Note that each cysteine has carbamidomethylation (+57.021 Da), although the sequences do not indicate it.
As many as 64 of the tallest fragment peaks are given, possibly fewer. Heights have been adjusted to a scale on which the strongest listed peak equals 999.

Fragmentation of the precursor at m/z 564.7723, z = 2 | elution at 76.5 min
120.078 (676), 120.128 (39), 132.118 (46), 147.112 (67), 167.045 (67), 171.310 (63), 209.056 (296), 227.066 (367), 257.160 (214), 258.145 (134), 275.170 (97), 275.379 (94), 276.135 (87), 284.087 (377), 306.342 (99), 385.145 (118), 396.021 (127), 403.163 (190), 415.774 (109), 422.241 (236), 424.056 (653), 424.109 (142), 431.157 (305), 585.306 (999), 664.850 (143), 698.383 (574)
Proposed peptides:
#1 EN(-17.03)GFIYFQK (prob. 0.75)
Ions assigned: 147.112 [y1 +K]; 275.170 [y2 +Q]; 422.241 [y3 +F]; 585.306 [y4 +Y]; 698.383 [y5 +I]; 227.066 [b2 +EN(-17.03)]; 284.087 [b3 +G]; 431.157 [b4 +F]; 257.160 [y2-H2O]; 258.145 [y2-NH3]; 209.056 [b2-H2O]; 403.163 [a4]; 276.135 [FQ internal]; 120.078 [imm F]

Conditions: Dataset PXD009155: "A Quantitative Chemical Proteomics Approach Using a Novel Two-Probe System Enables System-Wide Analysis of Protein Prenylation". Organisms in this study: Homo sapiens and Mus musculus. Peptides were produced with trypsin as the protease. The spectra were recorded on Q Exactive.